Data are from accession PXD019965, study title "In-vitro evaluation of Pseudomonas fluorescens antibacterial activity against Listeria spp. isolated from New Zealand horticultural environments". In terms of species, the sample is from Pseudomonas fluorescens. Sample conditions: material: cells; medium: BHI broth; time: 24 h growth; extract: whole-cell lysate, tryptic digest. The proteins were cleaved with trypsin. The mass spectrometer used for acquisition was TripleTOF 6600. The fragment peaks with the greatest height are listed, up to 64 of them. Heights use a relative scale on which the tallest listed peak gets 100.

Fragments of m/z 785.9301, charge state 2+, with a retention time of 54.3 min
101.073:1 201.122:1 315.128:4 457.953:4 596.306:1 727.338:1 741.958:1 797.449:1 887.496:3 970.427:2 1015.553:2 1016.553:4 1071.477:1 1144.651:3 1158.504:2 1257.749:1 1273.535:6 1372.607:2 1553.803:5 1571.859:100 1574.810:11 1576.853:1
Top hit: DAQIKQLQNSLNAK
P(correct): 0.90
Molecular formula: C66H115N21O23
Backbone bonds with an ion: 4 of 13
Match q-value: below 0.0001
Residues the ladder does not order: D1-Q3, I4-K5, Q8-K14
Fragment ions:
101.073 1 unassigned
201.122 1 y2-NH3
315.128 4 b3
457.953 4 unassigned
596.306 1 unassigned
727.338 1 unassigned
741.958 1 unassigned
797.449 1 b7
887.496 3 y8
970.427 2 unassigned
1015.553 2 y9
1016.553 4 unassigned
1071.477 1 unassigned
1144.651 3 unassigned
1158.504 2 unassigned
1257.749 1 unassigned
1273.535 6 unassigned
1372.607 2 unassigned
1553.803 5 unassigned
1571.859 100 unassigned
1574.810 11 unassigned
1576.853 1 unassigned